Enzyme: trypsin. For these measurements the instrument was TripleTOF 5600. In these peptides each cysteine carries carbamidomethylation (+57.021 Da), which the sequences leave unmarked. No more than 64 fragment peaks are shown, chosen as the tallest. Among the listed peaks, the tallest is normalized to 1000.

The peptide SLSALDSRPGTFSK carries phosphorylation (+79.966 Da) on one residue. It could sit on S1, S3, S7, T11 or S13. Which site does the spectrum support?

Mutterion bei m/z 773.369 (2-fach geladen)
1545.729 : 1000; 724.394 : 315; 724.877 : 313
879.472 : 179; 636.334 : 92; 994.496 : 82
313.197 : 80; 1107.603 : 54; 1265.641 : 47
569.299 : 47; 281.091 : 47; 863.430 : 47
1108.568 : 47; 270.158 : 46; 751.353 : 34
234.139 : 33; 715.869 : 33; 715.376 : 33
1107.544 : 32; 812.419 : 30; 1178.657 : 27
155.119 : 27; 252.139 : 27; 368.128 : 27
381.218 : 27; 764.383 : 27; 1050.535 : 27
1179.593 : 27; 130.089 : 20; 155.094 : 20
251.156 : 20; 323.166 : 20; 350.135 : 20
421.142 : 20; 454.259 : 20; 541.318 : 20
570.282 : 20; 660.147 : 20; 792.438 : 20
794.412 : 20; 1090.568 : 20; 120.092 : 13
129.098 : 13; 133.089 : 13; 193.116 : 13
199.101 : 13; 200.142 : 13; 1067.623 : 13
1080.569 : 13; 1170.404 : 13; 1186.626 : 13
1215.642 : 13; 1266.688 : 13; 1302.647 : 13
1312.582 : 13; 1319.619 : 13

The modified residue is S1: S[Phospho]LSALDSRPGTFSK. Ion(s) b2 at 281.091 and y12 at 1265.641: match for S1, no match for S3. Agreement with y8 at 879.472, y9 at 994.496 and y12 at 1265.641 is found for S1 but not for S7. S1 accounts for y6 at 636.334, y8 at 879.472 and y9 at 994.496, which T11 cannot do.

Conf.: secure, 99%
Annotated peaks:
  281.091 b2
  368.128 b3
  381.218 y3
  421.142 b4-H2O
  454.259 b5-H3PO4
  569.299 b6-H3PO4
  636.334 y6
  724.394 p-H3PO4^2
  792.438 y7
  812.419 b8-H3PO4
  879.472 y8
  994.496 y9
  1090.568 y10-NH3
  1265.641 y12
  1312.582 b12
  1545.729 p